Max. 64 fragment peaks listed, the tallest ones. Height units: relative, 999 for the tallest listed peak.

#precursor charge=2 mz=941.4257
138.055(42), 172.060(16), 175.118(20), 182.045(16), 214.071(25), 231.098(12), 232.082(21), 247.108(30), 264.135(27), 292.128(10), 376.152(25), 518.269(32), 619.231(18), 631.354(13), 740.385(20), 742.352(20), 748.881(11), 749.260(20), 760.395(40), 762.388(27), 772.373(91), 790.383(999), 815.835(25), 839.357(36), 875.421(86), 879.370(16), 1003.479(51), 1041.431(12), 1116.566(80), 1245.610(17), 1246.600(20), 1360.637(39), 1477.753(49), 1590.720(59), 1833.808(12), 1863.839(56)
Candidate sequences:
1) QYTEDELQDELNTQR [99%]
PTMs: none
Formula: C77H120N22O33
Monoisotopic mass: 1880.8388 Da
Precursor error: -1.0 ppm
Explained intensity: 26%
Backbone bonds with an ion: 10 of 14
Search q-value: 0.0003
Organism: Flavobacterium johnsoniae
Order not shown by the fragments: Q1-Y2, T3-E4, N12-Q14
What each peak is: y1 = 175.118, a2 = 264.135, b2 = 292.128, b3-NH3 = 376.152, y4 = 518.269, b5-H2O = 619.231, y5 = 631.354, b6-NH3 = 749.260, y6 = 760.395, y7 = 875.421, b7 = 879.370, y8 = 1003.479, y9 = 1116.566, y10 = 1245.610, y11 = 1360.637, y13 = 1590.720

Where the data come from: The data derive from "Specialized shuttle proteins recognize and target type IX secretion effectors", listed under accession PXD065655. Sample from Flavobacterium johnsoniae. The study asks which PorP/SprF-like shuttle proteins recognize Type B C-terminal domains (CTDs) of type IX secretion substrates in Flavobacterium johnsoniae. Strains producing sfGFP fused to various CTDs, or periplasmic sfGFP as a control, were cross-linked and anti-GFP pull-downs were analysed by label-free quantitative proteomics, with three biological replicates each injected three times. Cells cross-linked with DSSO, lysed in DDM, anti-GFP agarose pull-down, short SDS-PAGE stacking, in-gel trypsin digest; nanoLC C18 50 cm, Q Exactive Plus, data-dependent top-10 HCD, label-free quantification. Sample details: strain: CJ1827 (streptomycin-resistant derivative of ATCC 17061); material: cell lysate; medium: Casitone Yeast Extract (CYE); extract: anti-GFP co-immunoprecipitation after DSSO cross-linking. Peptides were generated by digestion with trypsin. Spectra from Q Exactive Plus. The peak lists were processed by MaxQuant, which moves fragments of known charge to their 1+ m/z.